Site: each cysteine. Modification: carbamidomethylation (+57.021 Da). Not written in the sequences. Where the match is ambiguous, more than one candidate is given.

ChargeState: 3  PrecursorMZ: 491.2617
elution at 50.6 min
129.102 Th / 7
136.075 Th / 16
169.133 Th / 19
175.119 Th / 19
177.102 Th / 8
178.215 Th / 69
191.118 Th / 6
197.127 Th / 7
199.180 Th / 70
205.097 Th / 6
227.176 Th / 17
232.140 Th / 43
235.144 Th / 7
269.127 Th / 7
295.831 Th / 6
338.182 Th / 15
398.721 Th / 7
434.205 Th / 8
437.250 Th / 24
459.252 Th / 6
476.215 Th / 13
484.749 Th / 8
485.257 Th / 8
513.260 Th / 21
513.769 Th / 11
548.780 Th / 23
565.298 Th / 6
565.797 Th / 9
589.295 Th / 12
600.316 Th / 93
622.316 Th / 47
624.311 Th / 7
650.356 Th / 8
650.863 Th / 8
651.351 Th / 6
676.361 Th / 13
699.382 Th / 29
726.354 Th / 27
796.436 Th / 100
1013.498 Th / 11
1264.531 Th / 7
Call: FGQTK(+114.04)PVYVYR
Match confidence: very high
Molecular formula: C69H102N18O18; Theoretical neutral mass: 1470.7619 Da; Error: +0.9 ppm; Explained intensity: 43%; Bonds covered: 8 of 10; Source protein: Transcriptional regulator ATRX (ATRX, P46100); Location: 2154-2164; Residues the ladder does not order: F1-G2, Q3-T4
Ions assigned: 136.075 -> imm Y | 169.133 -> int PV-CO | 175.119 -> y1 | 177.102 -> a2 | 197.127 -> int PV | 205.097 -> b2 | 338.182 -> y2 | 398.721 -> y6++ | 434.205 -> b4 | 437.250 -> y3 | 485.257 -> precursor-H2O+++ | 600.316 -> y4 | 699.382 -> y5 | 796.436 -> y6

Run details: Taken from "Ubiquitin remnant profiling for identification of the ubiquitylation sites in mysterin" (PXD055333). The material is from Homo sapiens. Experimental condition: strain: HEK293T; material: cells; genotype: mysterin RING finger and ATPase mutant (H4014N/K2426A/K2775A) overexpression; extract: K-ε-GG ubiquitin remnant peptide enrichment. The digest was prepared with trypsin. Run on Orbitrap Fusion Lumos, fragmented with HCD.